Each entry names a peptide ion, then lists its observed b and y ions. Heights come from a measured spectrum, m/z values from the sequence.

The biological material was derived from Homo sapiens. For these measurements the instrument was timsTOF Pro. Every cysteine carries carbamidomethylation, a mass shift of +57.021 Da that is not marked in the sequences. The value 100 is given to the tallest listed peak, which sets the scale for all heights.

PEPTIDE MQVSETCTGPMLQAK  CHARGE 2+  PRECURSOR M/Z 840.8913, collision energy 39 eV
mass=260.106 | rel=79 | id=b2
mass=346.208 | rel=75 | id=y3
mass=359.175 | rel=90 | id=b3
mass=575.249 | rel=27 | id=b5
mass=676.297 | rel=42 | id=b6
mass=687.386 | rel=86 | id=y6
mass=744.407 | rel=66 | id=y7
mass=845.455 | rel=94 | id=y8
mass=1106.533 | rel=22 | id=y10
mass=1235.576 | rel=100 | id=y11
mass=1322.608 | rel=47 | id=y12
mass=1421.676 | rel=59 | id=y13

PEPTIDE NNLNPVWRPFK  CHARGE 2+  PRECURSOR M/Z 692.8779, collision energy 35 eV
mass=229.093 | rel=32 | id=b2
mass=342.177 | rel=38 | id=b3
mass=456.220 | rel=62 | id=b4
mass=547.335 | rel=4 | id=y4
mass=733.414 | rel=40 | id=y5
mass=832.483 | rel=35 | id=y6
mass=838.421 | rel=32 | id=b7
mass=929.536 | rel=100 | id=y7
mass=994.522 | rel=33 | id=b8
mass=1043.578 | rel=41 | id=y8
mass=1156.663 | rel=30 | id=y9

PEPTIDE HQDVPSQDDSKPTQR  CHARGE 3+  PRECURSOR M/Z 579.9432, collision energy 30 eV
mass=381.152 | rel=98 | id=b3
mass=404.225 | rel=62 | id=y3
mass=473.733 | rel=76 | id=y8++
mass=480.220 | rel=41 | id=b4
mass=501.278 | rel=66 | id=y4
mass=629.373 | rel=73 | id=y5
mass=629.805 | rel=56 | id=y11++
mass=664.305 | rel=58 | id=b6
mass=679.339 | rel=53 | id=y12++
mass=716.405 | rel=47 | id=y6
mass=736.852 | rel=79 | id=y13++
mass=792.363 | rel=76 | id=b7
mass=800.882 | rel=100 | id=y14++
mass=831.432 | rel=81 | id=y7
mass=907.390 | rel=49 | id=b8
mass=946.459 | rel=83 | id=y8
mass=1074.517 | rel=38 | id=y9
mass=1109.449 | rel=36 | id=b10
mass=1161.549 | rel=53 | id=y10
mass=1237.544 | rel=35 | id=b11
mass=1258.602 | rel=44 | id=y11

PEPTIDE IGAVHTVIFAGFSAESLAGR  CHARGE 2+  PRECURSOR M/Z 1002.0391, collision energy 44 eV
mass=478.277 | rel=15 | id=b5
mass=503.294 | rel=30 | id=y5
mass=579.325 | rel=58 | id=b6
mass=632.336 | rel=40 | id=y6
mass=678.393 | rel=33 | id=b7
mass=790.405 | rel=100 | id=y8
mass=791.477 | rel=59 | id=b8
mass=938.546 | rel=59 | id=b9
mass=994.495 | rel=30 | id=y10
mass=1009.583 | rel=11 | id=b10
mass=1212.601 | rel=53 | id=y12
mass=1325.685 | rel=53 | id=y13

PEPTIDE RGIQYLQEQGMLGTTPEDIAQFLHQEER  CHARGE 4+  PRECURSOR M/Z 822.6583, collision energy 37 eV
mass=561.263 | rel=73 | id=y4
mass=587.304 | rel=77 | id=b10++
mass=618.336 | rel=69 | id=b5
mass=693.344 | rel=67 | id=y11++
mass=698.322 | rel=40 | id=y5
mass=709.366 | rel=54 | id=b12++
mass=731.420 | rel=72 | id=b6
mass=737.877 | rel=50 | id=b13++
mass=806.392 | rel=24 | id=y13++
mass=811.406 | rel=47 | id=y6
mass=856.916 | rel=53 | id=y14++
mass=859.478 | rel=8 | id=b7
mass=907.439 | rel=55 | id=y15++
mass=935.950 | rel=100 | id=y16++
mass=958.474 | rel=37 | id=y7
mass=988.521 | rel=77 | id=b8
mass=992.492 | rel=75 | id=y17++
mass=1058.012 | rel=45 | id=y18++
mass=1086.523 | rel=62 | id=y19++
mass=1086.533 | rel=40 | id=y8
mass=1116.580 | rel=9 | id=b9
mass=1150.552 | rel=33 | id=y20++
mass=1157.570 | rel=46 | id=y9
mass=1173.601 | rel=37 | id=b10
mass=1215.074 | rel=46 | id=y21++
mass=1270.654 | rel=41 | id=y10
mass=1304.642 | rel=32 | id=b11
mass=1611.776 | rel=42 | id=y13